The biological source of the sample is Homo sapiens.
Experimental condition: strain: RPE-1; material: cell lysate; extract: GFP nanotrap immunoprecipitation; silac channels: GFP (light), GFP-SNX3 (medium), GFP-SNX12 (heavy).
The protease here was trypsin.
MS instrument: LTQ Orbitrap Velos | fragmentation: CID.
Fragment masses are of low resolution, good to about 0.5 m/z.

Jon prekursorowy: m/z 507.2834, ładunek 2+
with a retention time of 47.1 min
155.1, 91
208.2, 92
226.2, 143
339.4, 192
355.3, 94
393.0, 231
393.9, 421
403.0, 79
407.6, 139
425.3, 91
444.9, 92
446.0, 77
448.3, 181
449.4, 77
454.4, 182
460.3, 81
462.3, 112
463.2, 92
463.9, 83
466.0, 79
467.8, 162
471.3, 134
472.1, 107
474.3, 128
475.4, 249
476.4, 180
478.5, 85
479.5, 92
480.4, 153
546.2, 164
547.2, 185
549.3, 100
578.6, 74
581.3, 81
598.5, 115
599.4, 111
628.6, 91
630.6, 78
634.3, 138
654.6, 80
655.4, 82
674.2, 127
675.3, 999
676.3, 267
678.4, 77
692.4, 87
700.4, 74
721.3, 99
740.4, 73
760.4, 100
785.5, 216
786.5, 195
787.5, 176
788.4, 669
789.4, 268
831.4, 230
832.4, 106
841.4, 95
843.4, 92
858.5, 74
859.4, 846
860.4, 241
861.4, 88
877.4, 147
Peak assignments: y1 = 155.1, y2 = 226.2, y6 = 700.4, b4 = 546.2, b5 = 675.3, b6 = 788.4, b7 = 859.4, y2-H2O = 208.2, y5-H2O = 581.3, b7-H2O = 841.4, b5 iso1 = 676.3, b6 iso1 = 789.4, b7 iso1 = 860.4
Interpretation: R[+10.0083]FTMELAK[+8.0142]
Probability: 0.99
Modifications: a heavy SILAC label on R1 and a heavy SILAC label on K8
Chemical formula: C32[13C]12H74N6[15N]6O12S
Theoretical neutral mass: 1012.5495 Da
Mass error: +2.8 ppm
Explained intensity: 38%
Cleavages seen: 5 of 7
Precursor neutral mass: 1012.552 Da
Order not shown by the fragments: R1-F2, T3-M4